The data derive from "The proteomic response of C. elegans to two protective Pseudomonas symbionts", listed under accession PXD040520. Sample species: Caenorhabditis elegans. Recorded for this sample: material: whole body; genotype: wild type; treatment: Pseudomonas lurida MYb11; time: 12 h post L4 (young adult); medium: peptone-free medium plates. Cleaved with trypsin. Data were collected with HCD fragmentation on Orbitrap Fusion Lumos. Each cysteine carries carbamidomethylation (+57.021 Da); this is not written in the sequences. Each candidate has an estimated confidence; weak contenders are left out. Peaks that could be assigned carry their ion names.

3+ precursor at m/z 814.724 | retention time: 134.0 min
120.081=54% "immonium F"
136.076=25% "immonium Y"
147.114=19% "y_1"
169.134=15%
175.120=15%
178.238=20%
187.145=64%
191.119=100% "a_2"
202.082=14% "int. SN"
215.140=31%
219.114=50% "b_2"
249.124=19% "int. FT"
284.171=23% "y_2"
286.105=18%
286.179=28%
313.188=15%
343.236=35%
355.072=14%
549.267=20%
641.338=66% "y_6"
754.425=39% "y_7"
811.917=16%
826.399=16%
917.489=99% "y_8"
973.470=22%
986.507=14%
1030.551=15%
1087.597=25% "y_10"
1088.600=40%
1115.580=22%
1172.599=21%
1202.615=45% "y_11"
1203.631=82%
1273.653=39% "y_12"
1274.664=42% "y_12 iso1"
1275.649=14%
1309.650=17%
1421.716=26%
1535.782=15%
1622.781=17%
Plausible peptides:
#1 AFTDSADLSNFADGIYISQAAHK 90%
Modified residues: none
Molecular formula: C108H160N28O37
Bonds covered: 9 of 22
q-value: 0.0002
Protein: Serine or cysteine protease inhibitor (srp-6, G5EFH4)
Protein positions: 295-317
Species: Caenorhabditis elegans
Neutral mass: 2441.150 Da
Order not fixed by the main ion series: A1-F2, T3-F11, G14-I15, S18-A21